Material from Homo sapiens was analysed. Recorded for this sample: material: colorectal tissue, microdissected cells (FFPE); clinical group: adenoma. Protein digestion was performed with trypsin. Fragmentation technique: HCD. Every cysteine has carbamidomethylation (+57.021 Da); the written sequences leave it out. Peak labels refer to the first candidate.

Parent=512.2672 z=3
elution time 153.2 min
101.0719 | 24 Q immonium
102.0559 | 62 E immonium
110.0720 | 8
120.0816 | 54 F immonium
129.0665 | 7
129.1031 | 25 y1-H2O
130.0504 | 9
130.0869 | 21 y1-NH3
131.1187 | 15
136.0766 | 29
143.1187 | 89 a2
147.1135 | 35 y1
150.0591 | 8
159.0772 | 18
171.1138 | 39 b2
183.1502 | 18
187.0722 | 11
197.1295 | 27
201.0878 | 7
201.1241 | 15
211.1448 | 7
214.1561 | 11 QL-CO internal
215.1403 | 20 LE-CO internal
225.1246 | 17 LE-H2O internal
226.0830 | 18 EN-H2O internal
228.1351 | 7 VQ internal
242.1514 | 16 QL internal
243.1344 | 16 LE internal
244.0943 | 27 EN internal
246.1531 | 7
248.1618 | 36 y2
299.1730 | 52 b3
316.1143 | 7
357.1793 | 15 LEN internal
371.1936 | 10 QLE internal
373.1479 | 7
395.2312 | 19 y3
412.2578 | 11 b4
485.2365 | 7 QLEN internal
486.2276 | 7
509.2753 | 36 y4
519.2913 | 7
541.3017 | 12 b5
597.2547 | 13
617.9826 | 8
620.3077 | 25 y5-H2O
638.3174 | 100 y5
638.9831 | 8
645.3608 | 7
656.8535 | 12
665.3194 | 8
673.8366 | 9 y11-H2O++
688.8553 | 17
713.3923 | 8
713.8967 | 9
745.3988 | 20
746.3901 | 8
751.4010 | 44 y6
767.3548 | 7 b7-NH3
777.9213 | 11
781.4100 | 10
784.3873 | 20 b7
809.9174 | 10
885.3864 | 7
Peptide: AVQLENELENFTK
ID confidence: near certain
Molecular formula: C67H107N17O24
Calculated mass: 1533.7675 Da
Protein match: Mitofusin-1 (MFN1, Q8IWA4)
Location: 719-731
Neutral mass: 1533.780 Da